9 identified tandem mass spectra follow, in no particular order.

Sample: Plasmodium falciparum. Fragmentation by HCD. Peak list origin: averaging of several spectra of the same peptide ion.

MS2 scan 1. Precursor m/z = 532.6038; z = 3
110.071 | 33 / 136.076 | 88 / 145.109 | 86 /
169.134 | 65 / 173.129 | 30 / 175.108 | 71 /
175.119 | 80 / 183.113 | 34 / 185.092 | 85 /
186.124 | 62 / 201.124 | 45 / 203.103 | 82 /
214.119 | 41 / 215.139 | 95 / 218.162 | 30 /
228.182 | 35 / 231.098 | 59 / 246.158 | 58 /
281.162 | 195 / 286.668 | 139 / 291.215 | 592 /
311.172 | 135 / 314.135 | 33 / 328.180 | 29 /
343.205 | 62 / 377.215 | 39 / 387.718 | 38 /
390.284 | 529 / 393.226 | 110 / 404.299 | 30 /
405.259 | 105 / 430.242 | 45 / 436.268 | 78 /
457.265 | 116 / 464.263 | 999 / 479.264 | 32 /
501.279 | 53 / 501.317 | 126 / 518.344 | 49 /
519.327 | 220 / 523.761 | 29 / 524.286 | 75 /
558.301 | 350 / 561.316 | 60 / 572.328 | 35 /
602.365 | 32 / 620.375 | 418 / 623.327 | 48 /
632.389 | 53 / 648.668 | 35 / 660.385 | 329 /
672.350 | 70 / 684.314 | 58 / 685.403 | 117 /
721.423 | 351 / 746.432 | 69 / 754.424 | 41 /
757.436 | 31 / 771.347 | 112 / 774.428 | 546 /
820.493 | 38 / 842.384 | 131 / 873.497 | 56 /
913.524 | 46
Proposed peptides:
1) [iTRAQ4plex]-DIGAGPVASC[Carbamidomethyl]FTTR (prob. 90%)
Mods: an iTRAQ 4-plex tag on the N-terminus and carbamidomethylation on C10
Peak assignments:
* 145.109 = cleaved tag
* 175.119 = y1
* 377.215 = y3
* 430.242 = b3
* 501.279 = b4
* 524.286 = y4
* 558.301 = b5
* 684.314 = y5
* 754.424 = b7
* 771.347 = y6
* 842.384 = y7

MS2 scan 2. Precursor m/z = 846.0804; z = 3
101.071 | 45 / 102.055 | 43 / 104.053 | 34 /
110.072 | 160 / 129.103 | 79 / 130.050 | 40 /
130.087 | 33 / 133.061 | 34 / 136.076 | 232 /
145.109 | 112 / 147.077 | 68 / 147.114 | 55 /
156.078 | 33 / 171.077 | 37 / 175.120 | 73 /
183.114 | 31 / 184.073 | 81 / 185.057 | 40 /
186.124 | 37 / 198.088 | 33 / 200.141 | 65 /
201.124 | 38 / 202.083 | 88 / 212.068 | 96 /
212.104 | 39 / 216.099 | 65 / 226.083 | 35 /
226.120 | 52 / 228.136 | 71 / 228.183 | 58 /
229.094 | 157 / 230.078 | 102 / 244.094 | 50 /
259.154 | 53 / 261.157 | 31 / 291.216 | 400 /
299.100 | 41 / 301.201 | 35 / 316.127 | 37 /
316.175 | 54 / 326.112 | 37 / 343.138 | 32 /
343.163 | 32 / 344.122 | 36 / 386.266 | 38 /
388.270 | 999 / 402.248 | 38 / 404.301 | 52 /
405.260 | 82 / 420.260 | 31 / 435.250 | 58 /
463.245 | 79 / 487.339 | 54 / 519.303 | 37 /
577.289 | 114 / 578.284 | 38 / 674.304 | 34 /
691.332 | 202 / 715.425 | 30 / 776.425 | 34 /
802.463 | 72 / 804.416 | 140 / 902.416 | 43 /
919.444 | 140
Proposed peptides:
1) [iTRAQ4plex]-GNFNNLDTNNDSGNLSNNVPK[iTRAQ4plex] (prob. 99%)
Mods: an iTRAQ 4-plex tag on the N-terminus and an iTRAQ 4-plex tag on K21
Peak assignments:
* 145.109 = cleaved tag
* 183.114 = internal LS-H2O
* 184.073 = internal SN-H2O
* 186.124 = y2-NH3 2+
* 198.088 = internal TN-H2O
* 200.141 = internal NL-CO
* 201.124 = internal LS
* 202.083 = internal SN
* 216.099 = internal TN
* 228.136 = internal NL
* 229.094 = internal NN
* 230.078 = internal ND
* 291.216 = y1
* 316.127 = internal SNN
* 316.175 = b2
* 343.163 = internal NLD
* 344.122 = internal NND
* 388.270 = y2
* 435.250 = a3
* 463.245 = b3
* 487.339 = y3
* 577.289 = b4
* 578.284 = b4 13C
* 674.304 = b5-NH3
* 691.332 = b5
* 715.425 = y5
* 776.425 = a6
* 802.463 = y6
* 804.416 = b6
* 902.416 = b7-NH3
* 919.444 = b7

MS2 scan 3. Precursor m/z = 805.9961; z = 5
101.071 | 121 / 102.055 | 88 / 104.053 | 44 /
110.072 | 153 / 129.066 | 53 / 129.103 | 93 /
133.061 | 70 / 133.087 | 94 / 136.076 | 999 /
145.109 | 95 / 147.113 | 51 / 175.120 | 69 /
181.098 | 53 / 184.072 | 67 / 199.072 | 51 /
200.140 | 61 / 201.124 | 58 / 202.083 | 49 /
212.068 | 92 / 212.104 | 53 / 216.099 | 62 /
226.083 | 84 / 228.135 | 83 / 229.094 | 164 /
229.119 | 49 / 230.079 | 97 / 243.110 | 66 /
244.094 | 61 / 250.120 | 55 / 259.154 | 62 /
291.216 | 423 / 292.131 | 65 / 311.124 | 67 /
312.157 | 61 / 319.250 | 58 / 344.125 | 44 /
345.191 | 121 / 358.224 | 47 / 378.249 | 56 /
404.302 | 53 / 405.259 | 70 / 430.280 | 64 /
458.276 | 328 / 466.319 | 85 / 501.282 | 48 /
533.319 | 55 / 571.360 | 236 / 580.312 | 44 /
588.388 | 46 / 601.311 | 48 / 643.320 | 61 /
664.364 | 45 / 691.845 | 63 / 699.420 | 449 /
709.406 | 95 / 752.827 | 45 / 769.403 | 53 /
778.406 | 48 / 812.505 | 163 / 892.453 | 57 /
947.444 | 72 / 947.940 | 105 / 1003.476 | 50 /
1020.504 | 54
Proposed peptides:
1) [iTRAQ4plex]-EAILQIYQNYDNQTINNNHVNPHQQNNMNQK[iTRAQ4plex] (prob. 90%)
Mods: an iTRAQ 4-plex tag on the N-terminus and an iTRAQ 4-plex tag on K31
Peak assignments:
* 101.071 = imm. Q
* 102.055 = imm. E
* 104.053 = imm. M
* 110.072 = imm. H
* 136.076 = imm. Y
* 145.109 = cleaved tag
* 200.140 = internal IN-CO
* 202.083 = internal DN-CO
* 212.104 = internal NP
* 228.135 = internal IN
* 229.094 = internal NN
* 230.079 = internal DN
* 243.110 = internal QN
* 291.216 = y1
* 292.131 = internal YQ
* 345.191 = b2
* 430.280 = a3
* 458.276 = b3
* 533.319 = y3
* 571.360 = b4
* 643.320 = y9 2+
* 664.364 = y4
* 691.845 = y10 2+
* 699.420 = b5
* 778.406 = y5
* 812.505 = b6
* 892.453 = y6
* 1003.476 = y7-NH3
* 1020.504 = y7

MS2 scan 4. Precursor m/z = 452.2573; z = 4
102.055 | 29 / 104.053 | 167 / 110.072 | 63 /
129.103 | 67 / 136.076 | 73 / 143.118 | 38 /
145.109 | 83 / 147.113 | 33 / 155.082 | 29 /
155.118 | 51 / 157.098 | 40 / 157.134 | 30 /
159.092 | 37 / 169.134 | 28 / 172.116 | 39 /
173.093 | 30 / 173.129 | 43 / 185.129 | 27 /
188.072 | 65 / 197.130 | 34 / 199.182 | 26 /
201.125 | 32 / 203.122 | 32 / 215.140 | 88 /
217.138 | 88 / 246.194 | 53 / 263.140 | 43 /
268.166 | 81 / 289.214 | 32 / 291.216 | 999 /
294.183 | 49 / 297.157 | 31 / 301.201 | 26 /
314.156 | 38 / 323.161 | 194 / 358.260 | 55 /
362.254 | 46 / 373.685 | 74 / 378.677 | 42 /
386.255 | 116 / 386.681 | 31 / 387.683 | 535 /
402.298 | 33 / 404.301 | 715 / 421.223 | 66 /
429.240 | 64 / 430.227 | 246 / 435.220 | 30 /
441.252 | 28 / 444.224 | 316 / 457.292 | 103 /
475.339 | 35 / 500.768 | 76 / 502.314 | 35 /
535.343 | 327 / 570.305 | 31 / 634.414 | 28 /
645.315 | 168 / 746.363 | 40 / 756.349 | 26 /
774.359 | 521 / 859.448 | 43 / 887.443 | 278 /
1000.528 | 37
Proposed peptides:
1) [iTRAQ4plex]-FHTDEILATVMLK[iTRAQ4plex] (prob. 99%)
Mods: an iTRAQ 4-plex tag on the N-terminus and an iTRAQ 4-plex tag on K13
Peak assignments:
* 102.055 = imm. E
* 104.053 = imm. M
* 110.072 = imm. H
* 145.109 = cleaved tag
* 155.082 = internal AT-H2O
* 157.134 = internal LA-CO
* 173.093 = internal AT
* 173.129 = internal TV-CO
* 185.129 = internal LA
* 201.125 = internal TV
* 291.216 = y1
* 314.156 = b4-H2O 2+
* 323.161 = b4 2+
* 378.677 = b5-H2O 2+
* 387.683 = b5 2+
* 404.301 = y2
* 429.240 = b2
* 435.220 = b6-H2O 2+
* 444.224 = b6 2+
* 500.768 = b7 2+
* 535.343 = y3
* 634.414 = y4
* 645.315 = b4
* 746.363 = a5
* 756.349 = b5-H2O
* 774.359 = b5
* 859.448 = a6
* 887.443 = b6
* 1000.528 = b7

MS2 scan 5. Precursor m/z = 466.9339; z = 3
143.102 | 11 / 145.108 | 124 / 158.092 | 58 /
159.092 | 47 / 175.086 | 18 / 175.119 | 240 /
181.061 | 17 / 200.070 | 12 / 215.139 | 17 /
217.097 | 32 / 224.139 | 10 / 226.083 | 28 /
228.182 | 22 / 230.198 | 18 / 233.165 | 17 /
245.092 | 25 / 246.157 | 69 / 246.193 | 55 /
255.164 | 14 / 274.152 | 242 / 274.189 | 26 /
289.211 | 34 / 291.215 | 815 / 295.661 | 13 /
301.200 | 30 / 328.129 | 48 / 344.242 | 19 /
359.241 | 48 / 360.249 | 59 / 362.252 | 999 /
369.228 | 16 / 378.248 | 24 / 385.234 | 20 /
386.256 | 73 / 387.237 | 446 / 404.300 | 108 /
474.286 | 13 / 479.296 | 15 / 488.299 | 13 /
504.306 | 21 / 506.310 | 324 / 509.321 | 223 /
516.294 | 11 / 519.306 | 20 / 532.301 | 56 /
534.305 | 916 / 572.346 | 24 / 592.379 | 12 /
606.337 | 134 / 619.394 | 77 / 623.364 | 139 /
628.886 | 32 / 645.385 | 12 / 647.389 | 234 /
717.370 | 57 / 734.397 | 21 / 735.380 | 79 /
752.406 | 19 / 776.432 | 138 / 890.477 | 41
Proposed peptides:
1) [iTRAQ4plex]-EIFIENFAK[iTRAQ4plex] (prob. 99%)
Mods: an iTRAQ 4-plex tag on the N-terminus and an iTRAQ 4-plex tag on K9
Peak assignments:
* 145.108 = cleaved tag
* 246.157 = a1
* 255.164 = y3 2+
* 274.152 = b1
* 274.189 = y1-NH3
* 291.215 = y1
* 344.242 = y2-H2O
* 359.241 = a2
* 362.252 = y2
* 369.228 = b2-H2O
* 387.237 = b2
* 506.310 = a3
* 509.321 = y3
* 516.294 = b3-H2O
* 534.305 = b3
* 606.337 = y4-NH3
* 619.394 = a4
* 623.364 = y4
* 647.389 = b4
* 734.397 = y5-H2O
* 735.380 = y5-NH3
* 752.406 = y5
* 776.432 = b5
* 890.477 = b6

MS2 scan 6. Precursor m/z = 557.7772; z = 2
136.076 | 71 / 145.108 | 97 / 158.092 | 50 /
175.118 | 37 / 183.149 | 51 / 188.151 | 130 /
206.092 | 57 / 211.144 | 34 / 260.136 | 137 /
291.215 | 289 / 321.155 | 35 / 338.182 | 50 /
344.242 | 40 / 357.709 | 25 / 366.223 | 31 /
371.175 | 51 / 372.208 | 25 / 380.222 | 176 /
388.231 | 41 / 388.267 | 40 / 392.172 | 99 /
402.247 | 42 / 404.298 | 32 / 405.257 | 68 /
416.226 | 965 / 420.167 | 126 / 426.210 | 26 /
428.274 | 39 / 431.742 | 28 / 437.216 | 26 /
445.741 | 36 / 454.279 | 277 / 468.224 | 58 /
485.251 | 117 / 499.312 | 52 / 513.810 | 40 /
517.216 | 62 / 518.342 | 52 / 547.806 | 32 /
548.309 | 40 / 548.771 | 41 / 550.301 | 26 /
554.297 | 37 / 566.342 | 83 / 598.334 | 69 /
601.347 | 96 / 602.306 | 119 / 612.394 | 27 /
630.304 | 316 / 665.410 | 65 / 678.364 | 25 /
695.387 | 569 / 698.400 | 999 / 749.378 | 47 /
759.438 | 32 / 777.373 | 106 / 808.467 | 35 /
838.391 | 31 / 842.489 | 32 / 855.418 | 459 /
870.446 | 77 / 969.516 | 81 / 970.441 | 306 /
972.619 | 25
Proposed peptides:
1) [iTRAQ4plex]-DC[Carbamidomethyl]PIFYR (prob. 99%)
Mods: an iTRAQ 4-plex tag on the N-terminus and carbamidomethylation on C2
Peak assignments:
* 136.076 = imm. Y
* 145.108 = cleaved tag
* 158.092 = y1-NH3
* 175.118 = y1
* 260.136 = b1
* 321.155 = y2-NH3
* 338.182 = y2
* 371.175 = internal C[Carbamidomethyl]PI
* 392.172 = a2
* 420.167 = b2
* 468.224 = y3-NH3
* 485.251 = y3
* 517.216 = b3
* 548.771 = precursor-H2O 2+
* 598.334 = y4
* 602.306 = a4
* 630.304 = b4
* 678.364 = y5-NH3
* 695.387 = y5
* 749.378 = a5
* 777.373 = b5
* 838.391 = y6-NH3
* 855.418 = y6

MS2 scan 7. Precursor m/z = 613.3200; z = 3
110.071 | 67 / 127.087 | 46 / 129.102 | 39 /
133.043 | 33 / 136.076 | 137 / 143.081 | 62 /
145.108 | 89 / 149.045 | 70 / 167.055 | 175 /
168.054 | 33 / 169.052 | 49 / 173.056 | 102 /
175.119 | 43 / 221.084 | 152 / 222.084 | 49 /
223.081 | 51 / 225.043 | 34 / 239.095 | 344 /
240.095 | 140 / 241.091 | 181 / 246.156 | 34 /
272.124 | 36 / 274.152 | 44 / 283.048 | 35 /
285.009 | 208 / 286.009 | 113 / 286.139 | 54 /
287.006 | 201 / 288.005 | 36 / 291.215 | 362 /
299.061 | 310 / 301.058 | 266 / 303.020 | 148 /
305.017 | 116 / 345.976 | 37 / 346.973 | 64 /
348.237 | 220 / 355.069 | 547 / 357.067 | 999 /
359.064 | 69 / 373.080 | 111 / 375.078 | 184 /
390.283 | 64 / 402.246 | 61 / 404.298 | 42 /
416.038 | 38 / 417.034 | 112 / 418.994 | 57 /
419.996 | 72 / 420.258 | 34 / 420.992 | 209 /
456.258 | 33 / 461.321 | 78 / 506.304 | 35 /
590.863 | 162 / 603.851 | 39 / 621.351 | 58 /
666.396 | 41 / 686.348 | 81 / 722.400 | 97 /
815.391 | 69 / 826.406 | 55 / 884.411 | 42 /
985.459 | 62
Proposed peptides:
1) [iTRAQ4plex]-E[Glu->pyro-Glu]TVTEESTITC[Carbamidomethyl]LGK[iTRAQ4plex] (prob. 90%)
Mods: an iTRAQ 4-plex tag on the N-terminus, cyclisation to pyroglutamate on E1, carbamidomethylation on C11 and an iTRAQ 4-plex tag on K14
Peak assignments:
* 133.043 = imm. C(cam)
* 145.108 = cleaved tag
* 291.215 = y1
* 348.237 = y2
* 456.258 = b3
* 461.321 = y3
* 621.351 = y4
* 686.348 = b5
* 722.400 = y5
* 815.391 = b6
* 884.411 = b7-H2O
* 985.459 = b8-H2O

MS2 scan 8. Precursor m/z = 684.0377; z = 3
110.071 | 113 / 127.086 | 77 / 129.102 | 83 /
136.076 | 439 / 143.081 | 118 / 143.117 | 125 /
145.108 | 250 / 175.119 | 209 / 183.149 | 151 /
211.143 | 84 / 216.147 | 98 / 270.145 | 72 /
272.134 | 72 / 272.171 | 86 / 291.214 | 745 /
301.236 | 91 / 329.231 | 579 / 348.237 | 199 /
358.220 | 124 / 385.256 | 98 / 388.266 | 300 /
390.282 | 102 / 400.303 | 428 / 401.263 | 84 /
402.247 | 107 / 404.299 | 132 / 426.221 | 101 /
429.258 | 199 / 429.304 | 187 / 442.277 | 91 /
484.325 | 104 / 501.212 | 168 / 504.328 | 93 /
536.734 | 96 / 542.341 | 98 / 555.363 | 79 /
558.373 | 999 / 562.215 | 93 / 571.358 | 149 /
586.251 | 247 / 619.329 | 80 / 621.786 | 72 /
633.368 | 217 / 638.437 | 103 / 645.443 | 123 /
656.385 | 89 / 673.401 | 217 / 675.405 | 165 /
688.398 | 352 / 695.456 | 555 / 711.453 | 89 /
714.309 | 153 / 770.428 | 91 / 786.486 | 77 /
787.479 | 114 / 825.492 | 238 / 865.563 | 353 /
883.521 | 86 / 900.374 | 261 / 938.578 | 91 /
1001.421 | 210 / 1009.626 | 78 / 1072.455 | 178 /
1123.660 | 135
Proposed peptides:
1) [iTRAQ4plex]-ALVPLGIGIATGEQC[Carbamidomethyl]HNR (prob. 99%)
Mods: an iTRAQ 4-plex tag on the N-terminus and carbamidomethylation on C15
Peak assignments:
* 110.071 = imm. H
* 145.108 = cleaved tag
* 175.119 = y1
* 216.147 = b1
* 272.134 = y2-NH3
* 301.236 = a2
* 329.231 = b2
* 400.303 = a3
* 426.221 = y3
* 501.212 = y8 2+
* 536.734 = y9 2+
* 586.251 = y4
* 621.786 = y11 2+
* 638.437 = b5
* 695.456 = b6
* 714.309 = y5
* 865.563 = b8
* 900.374 = y7
* 1001.421 = y8
* 1072.455 = y9

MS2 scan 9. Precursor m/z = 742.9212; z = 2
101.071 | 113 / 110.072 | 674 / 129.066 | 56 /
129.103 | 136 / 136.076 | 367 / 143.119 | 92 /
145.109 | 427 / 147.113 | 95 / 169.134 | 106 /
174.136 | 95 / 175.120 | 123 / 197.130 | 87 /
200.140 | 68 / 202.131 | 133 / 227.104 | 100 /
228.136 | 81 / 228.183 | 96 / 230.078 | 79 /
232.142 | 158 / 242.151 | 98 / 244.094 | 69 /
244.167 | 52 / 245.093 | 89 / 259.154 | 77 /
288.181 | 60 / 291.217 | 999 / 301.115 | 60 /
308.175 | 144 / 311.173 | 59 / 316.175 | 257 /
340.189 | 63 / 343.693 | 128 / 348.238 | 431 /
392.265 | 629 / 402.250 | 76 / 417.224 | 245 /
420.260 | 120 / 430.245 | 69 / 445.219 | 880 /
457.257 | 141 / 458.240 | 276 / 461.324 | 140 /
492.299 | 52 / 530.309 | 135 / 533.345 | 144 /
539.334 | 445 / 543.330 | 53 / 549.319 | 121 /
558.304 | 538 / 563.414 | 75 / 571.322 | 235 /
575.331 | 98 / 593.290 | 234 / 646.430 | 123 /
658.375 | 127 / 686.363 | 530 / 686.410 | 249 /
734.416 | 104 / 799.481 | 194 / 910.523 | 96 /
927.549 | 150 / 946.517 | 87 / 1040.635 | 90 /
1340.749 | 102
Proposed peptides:
1) [iTRAQ4plex]-GNELQIFFTK[iTRAQ4plex] (prob. 99%)
Mods: an iTRAQ 4-plex tag on the N-terminus and an iTRAQ 4-plex tag on K10
Peak assignments:
* 101.071 = imm. Q
* 145.109 = cleaved tag
* 174.136 = a1
* 202.131 = b1
* 242.151 = internal LQ
* 244.094 = internal NE
* 288.181 = a2
* 291.217 = y1
* 316.175 = b2
* 392.265 = y2
* 417.224 = a3
* 445.219 = b3
* 530.309 = a4
* 539.334 = y3
* 558.304 = b4
* 658.375 = a5
* 686.363 = b5
* 686.410 = y4
* 734.416 = precursor-NH3 2+
* 799.481 = y5
* 910.523 = y6-NH3
* 927.549 = y6
* 946.517 = b7
* 1040.635 = y7